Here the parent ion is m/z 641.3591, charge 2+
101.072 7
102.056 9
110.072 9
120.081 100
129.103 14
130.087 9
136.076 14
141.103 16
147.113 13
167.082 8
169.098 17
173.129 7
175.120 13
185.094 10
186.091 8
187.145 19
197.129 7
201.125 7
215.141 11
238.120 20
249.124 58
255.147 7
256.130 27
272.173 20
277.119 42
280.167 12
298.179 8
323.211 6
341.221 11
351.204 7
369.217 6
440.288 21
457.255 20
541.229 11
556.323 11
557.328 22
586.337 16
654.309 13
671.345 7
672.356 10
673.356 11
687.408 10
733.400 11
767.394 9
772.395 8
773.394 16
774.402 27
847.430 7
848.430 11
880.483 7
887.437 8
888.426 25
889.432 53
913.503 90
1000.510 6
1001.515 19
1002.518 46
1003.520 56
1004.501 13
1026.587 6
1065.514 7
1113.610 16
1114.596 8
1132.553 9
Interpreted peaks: 147.113: y1 | 687.408: y6 | 913.503: y8 | 457.255: y8++ | 1026.587: y9 | 1113.610: y10 | 169.098: b2 | 256.130: b3 | 369.217: b4 | 129.103: y1-H2O | 130.087: y1-NH3 | 238.120: b3-H2O | 351.204: b4-H2O | 1004.501: b10-H2O | 141.103: a2 | 341.221: a4 | 280.167: int PSL-H2O | 298.179: int PSL | 541.229: int PEGQE | 654.309: int PEGQEI | 101.072: Q immonium | 102.056: E immonium
Likeliest peptide: APSLPEGQEIIK (fairly confident)
Precursor error: +4.7 ppm | Backbone bonds with an ion: 5 of 11 | Protein: Dihydroxy-acid dehydratase, mitochondrial (ILV3, P39522)

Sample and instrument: The sample was sourced from Saccharomyces cerevisiae. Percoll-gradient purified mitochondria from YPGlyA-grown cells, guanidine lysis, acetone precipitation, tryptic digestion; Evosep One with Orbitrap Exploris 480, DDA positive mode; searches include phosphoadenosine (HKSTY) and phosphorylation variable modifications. Conditions of this sample: material: mitochondria; genotype: wild type; method: Orbitrap Exploris 480, DDA positive mode. The proteins had been digested by trypsin. Peptide fragmentation: HCD.